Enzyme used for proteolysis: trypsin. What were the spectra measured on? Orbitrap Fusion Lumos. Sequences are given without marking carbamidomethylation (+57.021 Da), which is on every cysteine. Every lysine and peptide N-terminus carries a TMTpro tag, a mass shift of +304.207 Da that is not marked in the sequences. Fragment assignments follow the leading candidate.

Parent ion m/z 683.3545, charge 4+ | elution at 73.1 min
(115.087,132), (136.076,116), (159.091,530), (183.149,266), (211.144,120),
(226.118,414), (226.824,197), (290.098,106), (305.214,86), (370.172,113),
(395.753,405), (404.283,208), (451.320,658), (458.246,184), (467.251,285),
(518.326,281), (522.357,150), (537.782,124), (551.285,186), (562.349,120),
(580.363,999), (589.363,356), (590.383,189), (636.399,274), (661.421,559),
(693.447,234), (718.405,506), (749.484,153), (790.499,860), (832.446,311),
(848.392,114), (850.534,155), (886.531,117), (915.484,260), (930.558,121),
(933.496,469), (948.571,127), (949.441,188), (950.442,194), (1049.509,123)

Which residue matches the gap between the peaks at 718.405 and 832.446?
Difference 114.041, in line with asparagine (N) (residue mass 114.043).

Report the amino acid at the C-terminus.
It is lysine (K).

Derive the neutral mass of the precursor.
2729.389 Da, where the mass equals 4 times (m/z − 1.00728).

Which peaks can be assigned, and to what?
m/z 580.36: y2
m/z 790.50: y4
m/z 451.32: y1
m/z 159.09: W immonium
m/z 718.41: b4
m/z 933.50: b6
m/z 226.12: internal-PQ
m/z 395.75: y4(2+)
m/z 589.36: b3
m/z 832.45: b5
m/z 518.33: b2
m/z 183.15: internal-PI-CO
m/z 915.48: b6-H2O
m/z 693.45: y3
m/z 404.28: b1
m/z 948.57: y6
m/z 930.56: y6-H2O
m/z 562.35: y2-H2O
m/z 211.14: internal-PI
m/z 136.08: Y immonium
m/z 370.17: internal-SGPQ
m/z 305.21: cleaved tag

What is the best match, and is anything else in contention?
VNAENTWMSGPQYGTPIEK 99%
Further peaks fit a co-eluting peptide: TLAAPQLVTGQVEEMR (3+), giving b3 590.38, b4 661.42, y7 848.39, b6 886.53, y8 949.44